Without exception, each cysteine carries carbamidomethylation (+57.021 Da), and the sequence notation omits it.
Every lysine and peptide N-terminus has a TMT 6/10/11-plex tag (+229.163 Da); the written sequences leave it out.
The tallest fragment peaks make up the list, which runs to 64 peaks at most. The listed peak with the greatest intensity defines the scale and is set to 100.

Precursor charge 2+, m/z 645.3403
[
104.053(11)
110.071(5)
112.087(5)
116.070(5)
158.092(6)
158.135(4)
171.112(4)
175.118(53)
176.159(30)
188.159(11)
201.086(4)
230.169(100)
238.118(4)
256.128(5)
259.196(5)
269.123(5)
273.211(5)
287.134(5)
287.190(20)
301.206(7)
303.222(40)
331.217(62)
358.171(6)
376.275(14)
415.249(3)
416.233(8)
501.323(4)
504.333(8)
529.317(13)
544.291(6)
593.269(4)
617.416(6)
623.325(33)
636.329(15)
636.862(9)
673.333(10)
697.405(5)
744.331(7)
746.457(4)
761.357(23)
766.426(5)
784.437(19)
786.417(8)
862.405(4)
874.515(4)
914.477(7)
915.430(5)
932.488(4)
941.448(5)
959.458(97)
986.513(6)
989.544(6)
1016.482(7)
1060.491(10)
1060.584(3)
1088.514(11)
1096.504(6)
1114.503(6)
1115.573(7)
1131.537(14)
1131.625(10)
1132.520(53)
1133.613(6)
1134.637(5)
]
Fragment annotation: y1+ +R (175.118) | y5+ (593.269) | y7+ +PA (761.357) | y8+ +T (862.405) | y9+ +P (959.458) | b1+ +T (331.217) | b3+ +PT (529.317) | b5+ +PA (697.405) | b6+ +S (784.437) | b8+ +MA (986.513) | y1-NH3+ (158.092) | y2-NH3+ (287.134) | y3-NH3+ (358.171) | y7-NH3+ (744.331) | y9-H2O+ (941.448) | b6-H2O+ (766.426) | a1+ (303.222) | a3+ (501.323) | precursor-H2O++ (636.329) | int AE (201.086) | int PAS-H2O (238.118) | int PAS (256.128) | Imm-M (104.053) | Imm-R-NH3 (112.087) | cleaved tag (230.169)
Rank 1: TPTPASMAER [very high, 99%]
Molecular formula: C51[13C]4H93N14[15N]O18S
Mass error: +0.9 ppm
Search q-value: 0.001
Protein: Collagen type IV alpha-3-binding protein (NEMVEDRAFT_v1g233609, A7SUD4)
Protein positions: 226-235
Taxon: Nematostella vectensis
Precursor neutral mass: 1288.666 Da
Order taken from the database: P4-A5, M7-A8

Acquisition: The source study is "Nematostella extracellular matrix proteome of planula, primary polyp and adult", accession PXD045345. Source organism: Nematostella vectensis. Experimental condition: material: decellularized mesoglea (extracellular matrix). Proteolysis: trypsin. MS/MS acquired on Q Exactive.